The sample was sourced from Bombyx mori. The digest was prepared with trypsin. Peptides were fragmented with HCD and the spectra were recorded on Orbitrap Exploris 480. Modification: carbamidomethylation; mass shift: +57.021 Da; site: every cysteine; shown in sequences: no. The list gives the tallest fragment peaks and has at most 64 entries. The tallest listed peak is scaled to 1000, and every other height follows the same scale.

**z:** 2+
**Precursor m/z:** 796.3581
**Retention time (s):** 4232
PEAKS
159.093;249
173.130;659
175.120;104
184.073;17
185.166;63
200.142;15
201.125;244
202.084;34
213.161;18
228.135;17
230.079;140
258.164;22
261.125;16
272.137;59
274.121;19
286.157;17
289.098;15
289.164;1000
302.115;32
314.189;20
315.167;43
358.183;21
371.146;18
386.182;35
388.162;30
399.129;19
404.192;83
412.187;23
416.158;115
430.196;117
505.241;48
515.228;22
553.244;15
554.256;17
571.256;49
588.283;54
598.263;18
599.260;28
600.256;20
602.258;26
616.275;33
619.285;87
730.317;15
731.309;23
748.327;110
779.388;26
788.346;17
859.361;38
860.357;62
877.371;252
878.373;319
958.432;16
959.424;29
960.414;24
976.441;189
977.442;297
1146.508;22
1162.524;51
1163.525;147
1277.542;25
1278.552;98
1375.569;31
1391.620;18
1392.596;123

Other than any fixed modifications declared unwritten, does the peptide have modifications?
The answer is yes: deamidation on N11.

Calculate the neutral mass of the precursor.
The neutral mass is 1590.702 Da, from (m/z − 1.00728) × 2.

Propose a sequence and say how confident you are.
SINDWVEENTN[+0.9840]NR
How sure: 99%
Competing matches: none close

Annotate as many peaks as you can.
y1 175.12
y2 289.16
y3 404.19
y4 505.24
y5 619.29
y6 748.33
y7 877.37
y8 976.44
y9 1162.52
y10 1277.54
b2 201.13
b3 315.17
b4 430.20
b5 616.28
y2-NH3 272.14
y3-H2O 386.18
y5-NH3 602.26
y6-H2O 730.32
y7-H2O 859.36
y8-H2O 958.43
b4-H2O 412.19
b5-H2O 598.26
a2 173.13
a5 588.28
internal-IN-CO 200.14
internal-ND-CO 202.08
internal-IN 228.14
internal-ND 230.08
internal-WV-CO 258.16
internal-DW-CO 274.12
internal-WV 286.16
internal-DW 302.12
internal-NDW 416.16
internal-NDWV 515.23
W immonium 159.09